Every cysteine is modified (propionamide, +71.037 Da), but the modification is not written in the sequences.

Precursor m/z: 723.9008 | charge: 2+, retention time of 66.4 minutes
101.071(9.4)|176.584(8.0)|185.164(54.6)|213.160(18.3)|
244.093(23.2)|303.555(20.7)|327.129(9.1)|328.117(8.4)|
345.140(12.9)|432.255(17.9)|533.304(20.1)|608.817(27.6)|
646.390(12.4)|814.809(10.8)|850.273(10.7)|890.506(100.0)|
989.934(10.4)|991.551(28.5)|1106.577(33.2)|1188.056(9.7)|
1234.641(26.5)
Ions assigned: 432.255 y4, 533.304 y5, 646.390 y6, 890.506 y8, 991.551 y9, 1106.577 y10, 1234.641 y11, 213.160 b2, 608.817 y11-H2O^2, 185.164 a2, 244.093 internal-QD, 327.129 internal-QDT-H2O, 345.140 internal-QDT, 101.071 Imm-Q
Possible identities:
- LVQDTPFLTSLGR 99%
Formula: C65H107N17O20; Theoretical neutral mass: 1445.7878 Da; Mass error: -0.5 ppm; Bond coverage: 7 of 12

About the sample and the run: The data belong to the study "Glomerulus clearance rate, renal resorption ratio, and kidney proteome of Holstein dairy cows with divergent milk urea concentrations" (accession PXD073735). The sample was taken from Bos taurus. Peptides were generated by digestion with trypsin. Data were collected on Q Exactive HF.